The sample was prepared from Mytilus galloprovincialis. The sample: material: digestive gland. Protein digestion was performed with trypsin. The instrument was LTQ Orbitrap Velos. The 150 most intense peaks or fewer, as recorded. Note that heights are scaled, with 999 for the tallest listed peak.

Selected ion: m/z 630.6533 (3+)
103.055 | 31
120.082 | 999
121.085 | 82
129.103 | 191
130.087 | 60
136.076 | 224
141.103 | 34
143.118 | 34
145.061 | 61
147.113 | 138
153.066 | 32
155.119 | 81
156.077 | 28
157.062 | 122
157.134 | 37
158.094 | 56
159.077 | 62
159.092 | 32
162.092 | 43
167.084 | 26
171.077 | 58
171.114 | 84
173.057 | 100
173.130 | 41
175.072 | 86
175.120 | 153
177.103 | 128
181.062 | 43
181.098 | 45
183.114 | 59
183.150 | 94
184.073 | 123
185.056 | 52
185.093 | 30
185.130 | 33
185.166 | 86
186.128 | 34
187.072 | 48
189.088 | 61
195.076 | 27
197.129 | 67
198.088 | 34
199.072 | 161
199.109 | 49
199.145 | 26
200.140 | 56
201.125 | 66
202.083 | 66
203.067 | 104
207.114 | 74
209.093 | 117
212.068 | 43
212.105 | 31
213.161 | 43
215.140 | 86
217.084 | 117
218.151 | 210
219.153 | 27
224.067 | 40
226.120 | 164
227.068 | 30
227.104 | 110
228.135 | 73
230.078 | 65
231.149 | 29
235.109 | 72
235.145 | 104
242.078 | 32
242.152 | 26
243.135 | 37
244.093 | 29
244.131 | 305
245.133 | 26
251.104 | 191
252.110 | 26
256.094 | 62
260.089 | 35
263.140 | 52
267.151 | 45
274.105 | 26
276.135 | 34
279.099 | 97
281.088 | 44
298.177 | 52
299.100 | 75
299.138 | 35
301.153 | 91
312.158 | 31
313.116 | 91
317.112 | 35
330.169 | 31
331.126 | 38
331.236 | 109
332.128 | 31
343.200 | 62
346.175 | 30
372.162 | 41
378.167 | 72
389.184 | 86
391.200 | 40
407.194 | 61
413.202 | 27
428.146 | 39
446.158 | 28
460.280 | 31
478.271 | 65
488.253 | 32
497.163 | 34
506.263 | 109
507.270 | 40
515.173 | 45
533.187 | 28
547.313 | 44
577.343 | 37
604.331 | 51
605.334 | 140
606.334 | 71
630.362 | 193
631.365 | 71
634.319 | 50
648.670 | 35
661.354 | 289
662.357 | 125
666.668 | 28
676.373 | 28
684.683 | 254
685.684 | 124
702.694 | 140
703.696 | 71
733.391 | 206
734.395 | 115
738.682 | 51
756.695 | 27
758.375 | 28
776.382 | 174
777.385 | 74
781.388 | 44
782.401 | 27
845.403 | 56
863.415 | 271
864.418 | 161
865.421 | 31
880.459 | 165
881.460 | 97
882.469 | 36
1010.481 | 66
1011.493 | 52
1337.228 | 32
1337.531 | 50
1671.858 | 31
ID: KDYVVAGFFSDGGSELAK [99%]
Mods: none | Chemical formula: C86H128N20O28 | Theoretical neutral mass: 1888.9207 Da | Protein match: Protein disulfide-isomerase (MGAL_10B041861, A0A8B6G1S8) | Protein positions: 144-161 | Observed mass: 1888.938 Da
Peak identities: 120.082: imm. F, 121.085: imm. F iso1, 129.103: y1-H2O, 130.087: y1-NH3, 136.076: imm. Y, 143.118: VA-CO internal, 145.061: GS internal, 147.113: y1, 157.134: LA-CO internal, 171.114: VA internal, 173.057: DG internal, 175.072: SD-CO internal, 184.073: GGS-H2O internal, 185.056: SD-H2O internal, 185.130: LA internal, 189.088: SE-CO internal, 199.072: SE-H2O internal, 199.145: VV internal, 200.140: y2-H2O, 201.125: y2-NH3, 202.083: GGS internal, 203.067: SD internal, 207.114: FS-CO internal, 215.140: EL-CO internal, 217.084: SE internal, 218.151: y2, 219.153: y2 iso1, 226.120: b2-H2O, 227.104: b2-NH3, 228.135: VAG internal, 230.078: DGG internal, 235.109: FS internal, 235.145: YV-CO internal, 242.078: SDG-H2O internal, 243.135: EL internal, 244.131: b2, 245.133: b2 iso1, 251.104: DY-CO internal, 252.110: DY-CO internal iso1, 256.094: GSE-H2O internal, 260.089: SDG internal, 263.140: YV internal, 274.105: GSE internal, 276.135: AGF internal, 279.099: DY internal, 312.158: SEL-H2O internal, 317.112: SDGG internal, 330.169: SEL internal, 331.126: GGSE internal, 331.236: y3, 378.167: DYV internal, 389.184: b3-H2O, 407.194: b3, 460.280: y4, 478.271: a4, 488.253: b4-H2O, 506.263: b4, 507.270: b4 iso1, 547.313: y5, 604.331: y6, 605.334: b5, 606.334: b5 iso1, 661.354: y7, 662.357: y7 iso1, 676.373: b6, 733.391: b7, 734.395: b7 iso1, 758.375: y8-H2O, 776.382: y8, 777.385: y8 iso1, 845.403: y9-H2O, 863.415: y9, 864.418: y9 iso1, 865.421: y9 iso2, 880.459: b8, 881.460: b8 iso1, 882.469: b8 iso2, 1010.481: y10, 1011.493: y10 iso1